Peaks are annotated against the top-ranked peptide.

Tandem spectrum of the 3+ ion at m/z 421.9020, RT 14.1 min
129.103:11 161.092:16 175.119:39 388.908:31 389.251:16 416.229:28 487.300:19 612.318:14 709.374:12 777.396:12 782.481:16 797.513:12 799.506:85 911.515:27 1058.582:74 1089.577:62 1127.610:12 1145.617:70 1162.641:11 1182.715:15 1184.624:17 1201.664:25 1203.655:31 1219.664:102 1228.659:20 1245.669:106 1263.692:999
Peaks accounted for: y1 = 175.119; y4 = 487.300; y6 = 799.506; y9 = 1162.641; b6 = 777.396; b9 = 1089.577; y6-NH3 = 782.481; y7-NH3 = 911.515; y8-NH3 = 1058.582; y9-NH3 = 1145.617; a2 = 161.092; parent-NH3^3 = 416.229; parent = 1263.692
Top candidate: TSFERRPSKR [probable]
Modified residues: none | Chemical formula: C53H90N20O16 | Calculated mass: 1262.6844 Da | Error: -0.2 ppm | Explained intensity: 77% | Bonds covered: 4 of 9 | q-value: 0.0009 | Neutral mass: 1262.684 Da | Order taken from the database: S2-E4, P7-K9

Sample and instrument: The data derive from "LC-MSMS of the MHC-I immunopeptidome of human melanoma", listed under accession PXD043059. The specimen is from Homo sapiens. The sample: extract: MHC class I immunoprecipitated peptides. Digestion protocol: none (no protease). MS/MS acquired on orbitrap.